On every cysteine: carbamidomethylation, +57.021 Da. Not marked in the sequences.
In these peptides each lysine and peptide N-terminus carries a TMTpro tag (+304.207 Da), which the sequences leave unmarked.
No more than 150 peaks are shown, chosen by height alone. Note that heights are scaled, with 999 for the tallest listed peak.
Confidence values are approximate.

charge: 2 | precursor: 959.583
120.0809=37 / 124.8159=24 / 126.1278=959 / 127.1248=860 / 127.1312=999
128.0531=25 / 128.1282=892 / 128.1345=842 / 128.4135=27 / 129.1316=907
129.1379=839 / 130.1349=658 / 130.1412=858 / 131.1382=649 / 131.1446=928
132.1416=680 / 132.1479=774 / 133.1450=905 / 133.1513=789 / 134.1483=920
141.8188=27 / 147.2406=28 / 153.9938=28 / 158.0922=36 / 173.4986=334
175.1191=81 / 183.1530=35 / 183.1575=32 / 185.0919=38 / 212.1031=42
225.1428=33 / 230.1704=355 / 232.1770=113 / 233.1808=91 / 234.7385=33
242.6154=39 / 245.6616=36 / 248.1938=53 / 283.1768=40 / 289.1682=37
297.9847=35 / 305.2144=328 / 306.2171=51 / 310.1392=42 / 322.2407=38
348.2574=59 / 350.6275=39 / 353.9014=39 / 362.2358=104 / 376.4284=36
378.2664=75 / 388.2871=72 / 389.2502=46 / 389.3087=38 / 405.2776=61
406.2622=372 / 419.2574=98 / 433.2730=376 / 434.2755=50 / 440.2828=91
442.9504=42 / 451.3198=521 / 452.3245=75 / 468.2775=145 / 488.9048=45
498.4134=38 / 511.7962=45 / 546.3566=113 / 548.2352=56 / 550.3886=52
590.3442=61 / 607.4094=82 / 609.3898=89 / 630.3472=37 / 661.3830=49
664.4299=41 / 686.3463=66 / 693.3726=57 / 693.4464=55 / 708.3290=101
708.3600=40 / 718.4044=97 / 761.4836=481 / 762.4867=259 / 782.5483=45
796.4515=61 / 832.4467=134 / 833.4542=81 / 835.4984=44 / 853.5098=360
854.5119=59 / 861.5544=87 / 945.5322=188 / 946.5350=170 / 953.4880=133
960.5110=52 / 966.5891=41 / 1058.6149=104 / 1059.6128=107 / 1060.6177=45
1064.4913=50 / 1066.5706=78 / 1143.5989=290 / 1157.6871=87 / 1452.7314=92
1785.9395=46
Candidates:
1. QIGDNLIVPGGVK (prob. 99%)
Modifications: only the fixed ones | Bonds covered: 11 of 12 | Taxon: Rattus norvegicus
Peak assignments:
m/z 126.1278: reporter ion
m/z 127.1248: reporter ion
m/z 127.1312: reporter ion
m/z 128.1282: reporter ion
m/z 128.1345: reporter ion
m/z 129.1316: reporter ion
m/z 129.1379: reporter ion
m/z 130.1349: reporter ion
m/z 130.1412: reporter ion
m/z 131.1382: reporter ion
m/z 131.1446: reporter ion
m/z 132.1416: reporter ion
m/z 132.1479: reporter ion
m/z 133.1450: reporter ion
m/z 133.1513: reporter ion
m/z 134.1483: reporter ion
m/z 212.1031: int PGG
m/z 305.2144: cleaved tag
m/z 306.2171: cleaved tag+i
m/z 405.2776: a1
m/z 433.2730: b1
m/z 434.2755: b1+i
m/z 440.2828: int NLIV
m/z 451.3198: y1
m/z 452.3245: y1+i
m/z 546.3566: b2
m/z 550.3886: y2
m/z 607.4094: y3
m/z 664.4299: y4
m/z 718.4044: b4
m/z 761.4836: y5
m/z 762.4867: y5+i
m/z 832.4467: b5
m/z 833.4542: b5+i
m/z 945.5322: b6
m/z 946.5350: b6+i
m/z 1058.6149: b7
m/z 1059.6128: b7+i
m/z 1060.6177: b7+2i
m/z 1157.6871: b8

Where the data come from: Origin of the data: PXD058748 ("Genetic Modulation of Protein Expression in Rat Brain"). The specimen is from Rattus norvegicus. Protease for the digest: trypsin. How were the spectra acquired? On Orbitrap Fusion, using HCD.